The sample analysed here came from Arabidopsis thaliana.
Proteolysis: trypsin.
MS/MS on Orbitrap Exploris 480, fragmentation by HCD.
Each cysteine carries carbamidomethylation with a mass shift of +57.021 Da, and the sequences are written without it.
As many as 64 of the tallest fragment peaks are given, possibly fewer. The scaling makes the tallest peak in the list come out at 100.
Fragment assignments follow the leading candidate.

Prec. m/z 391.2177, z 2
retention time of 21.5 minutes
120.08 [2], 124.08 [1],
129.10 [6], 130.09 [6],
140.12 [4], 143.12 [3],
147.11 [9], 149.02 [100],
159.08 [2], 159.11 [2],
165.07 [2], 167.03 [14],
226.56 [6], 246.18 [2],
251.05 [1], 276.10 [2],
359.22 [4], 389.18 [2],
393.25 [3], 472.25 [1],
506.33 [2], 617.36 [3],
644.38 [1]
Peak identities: y1 147.11; y2 246.18; y3 393.25; b4 389.18; y1-H2O 129.10; y1-NH3 130.09; y6-NH3 617.36; b5-CH4SO 472.25; precursor-CH4SO 2+ 359.22; imm F 120.08
Proposed peptide: M[Oxidation]GIAFVK [90%]; alternatively M[Oxidation]GAIFVK [5%]
Modifications: oxidation on M1 | Elemental formula: C36H60N8O9S | Monoisotopic mass: 780.4204 Da | Precursor error: +0.6 ppm | Explained intensity: 22% | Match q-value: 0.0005 | Measured neutral mass: 780.421 Da | Residues whose order the peaks leave open: M1-A4